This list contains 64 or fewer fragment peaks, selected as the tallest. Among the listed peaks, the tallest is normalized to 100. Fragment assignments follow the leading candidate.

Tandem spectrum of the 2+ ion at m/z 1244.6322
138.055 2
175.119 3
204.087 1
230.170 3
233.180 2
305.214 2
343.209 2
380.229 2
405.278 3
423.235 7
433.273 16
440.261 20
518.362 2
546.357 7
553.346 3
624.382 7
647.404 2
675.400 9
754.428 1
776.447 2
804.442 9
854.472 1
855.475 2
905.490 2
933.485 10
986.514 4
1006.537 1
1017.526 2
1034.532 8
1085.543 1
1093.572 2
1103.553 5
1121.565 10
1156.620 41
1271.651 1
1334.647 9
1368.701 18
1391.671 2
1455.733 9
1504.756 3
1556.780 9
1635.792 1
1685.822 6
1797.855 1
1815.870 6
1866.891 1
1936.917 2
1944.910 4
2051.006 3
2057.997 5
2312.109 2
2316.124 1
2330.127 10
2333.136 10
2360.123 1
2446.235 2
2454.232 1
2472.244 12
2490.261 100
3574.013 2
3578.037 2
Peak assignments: y1 = 175.119, cleaved tag = 305.214, y3 = 343.209, a1 = 405.278, y4-NH3 = 423.235, b1 = 433.273, y4 = 440.261, a2 = 518.362, b2 = 546.357, y5 = 553.346, y6 = 624.382, a3 = 647.404, b3 = 675.400, a4 = 776.447, b4 = 804.442, y8 = 854.472, a5 = 905.490, b5 = 933.485, a6 = 1006.537, b6 = 1034.532, a7 = 1093.572, b7-H2O = 1103.553, b7 = 1121.565
Proposed sequence: (tmtpro)-QLEEETSPDGIMTEALPPAR (confident, 99%)
Molecular formula: C100[13C]7H175N25[15N]2O38S; Calculated mass: 2487.2488 Da; Explained intensity: 31%; Backbone bonds with an ion: 13 of 19; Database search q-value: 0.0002; Protein: NADH dehydrogenase [ubiquinone] 1 beta subcomplex subunit 9 (Ndufb9, B5DER0); Organism: Rattus norvegicus; Order not fixed by the main ion series: P8-M12, T13-E14, P18-A19

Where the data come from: The biological material was derived from Rattus norvegicus. The sample: material: hippocampus; time: aged (70 weeks old at start); tmt mix: ethanol gavage and water gavage rats; fraction: 8. The peptides come from proteins digested with trypsin. Instrument = Q Exactive HF.